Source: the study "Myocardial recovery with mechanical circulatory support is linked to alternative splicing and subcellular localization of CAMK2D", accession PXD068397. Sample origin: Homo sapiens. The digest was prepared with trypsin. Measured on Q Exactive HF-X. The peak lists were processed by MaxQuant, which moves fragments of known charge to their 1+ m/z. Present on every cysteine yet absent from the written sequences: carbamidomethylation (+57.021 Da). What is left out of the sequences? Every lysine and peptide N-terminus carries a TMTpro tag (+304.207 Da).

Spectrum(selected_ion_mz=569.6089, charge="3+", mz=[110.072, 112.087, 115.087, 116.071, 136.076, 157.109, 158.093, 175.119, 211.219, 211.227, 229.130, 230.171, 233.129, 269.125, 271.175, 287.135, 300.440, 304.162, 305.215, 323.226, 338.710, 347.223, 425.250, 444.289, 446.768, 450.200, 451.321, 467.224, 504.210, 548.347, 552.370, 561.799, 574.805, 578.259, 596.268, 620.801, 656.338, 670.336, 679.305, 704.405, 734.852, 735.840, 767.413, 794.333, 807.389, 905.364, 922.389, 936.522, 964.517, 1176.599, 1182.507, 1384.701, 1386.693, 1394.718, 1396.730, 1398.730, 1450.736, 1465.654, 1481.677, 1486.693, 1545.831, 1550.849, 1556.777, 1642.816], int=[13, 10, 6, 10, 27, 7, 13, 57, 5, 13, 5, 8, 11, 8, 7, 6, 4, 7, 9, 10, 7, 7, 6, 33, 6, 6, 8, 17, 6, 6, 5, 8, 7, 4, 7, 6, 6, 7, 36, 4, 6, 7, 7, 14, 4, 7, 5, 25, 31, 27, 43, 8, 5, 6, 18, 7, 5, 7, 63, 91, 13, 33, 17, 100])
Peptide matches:
1) RPYQDM[+15.9949]EYER - 0.99
Modified residues: oxidation on M6
Molecular formula: C67[13C]7H112N18[15N]2O24S
Share of listed intensity explained: 39%
Protein's organism: Homo sapiens
Observed mass: 1705.805 Da
Fragment matches:
m/z 175.119: y1
m/z 1182.507: y9-CH4SO
m/z 679.305: y5-CH4SO
m/z 964.517: b5
m/z 1176.599: b7-CH4SO
m/z 136.076: Imm-Y
m/z 936.522: a5
m/z 467.224: y3
m/z 794.333: y6-CH4SO
m/z 158.093: y1-NH3
m/z 112.087: Imm-R-NH3
m/z 305.215: whole tag
m/z 271.175: b2-NH3++
m/z 304.162: y2
m/z 596.268: y4
m/z 157.109: y1-H2O
m/z 287.135: y2-NH3
m/z 450.200: y3-NH3
m/z 425.250: b4++
m/z 504.210: PYQD internal
m/z 620.801: b7++
m/z 922.389: y7-CH4SO
m/z 578.259: y4-H2O
m/z 704.405: b3-NH3